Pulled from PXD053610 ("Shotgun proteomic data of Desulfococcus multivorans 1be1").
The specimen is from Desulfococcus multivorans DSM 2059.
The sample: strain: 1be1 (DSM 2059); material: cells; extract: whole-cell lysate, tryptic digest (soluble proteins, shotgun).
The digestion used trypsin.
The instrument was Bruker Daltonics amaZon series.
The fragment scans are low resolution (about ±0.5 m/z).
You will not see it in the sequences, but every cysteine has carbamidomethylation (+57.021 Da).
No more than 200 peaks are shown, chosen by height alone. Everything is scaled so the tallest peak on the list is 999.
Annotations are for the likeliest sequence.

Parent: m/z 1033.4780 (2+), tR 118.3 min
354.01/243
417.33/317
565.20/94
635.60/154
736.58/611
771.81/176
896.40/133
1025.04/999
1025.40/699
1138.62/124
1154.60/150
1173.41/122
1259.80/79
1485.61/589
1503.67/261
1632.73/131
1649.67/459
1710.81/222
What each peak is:
ion	m/z
y3 +ELR	417.33
y5 +AF	635.60
y6 +T	736.58
b7	771.81
b12	1259.80
b16	1649.67
b11-H2O	1154.60
b16-NH3	1632.73
Call: DIEAVDQGTNESATAFELR
Probability: 90%
Alternatives: none
PTMs: none
Calculated monoisotopic mass: 2064.9600 Da
Precursor error: -9.0 ppm
Intensity explained: 37%
Backbone bonds with an ion: 5 of 18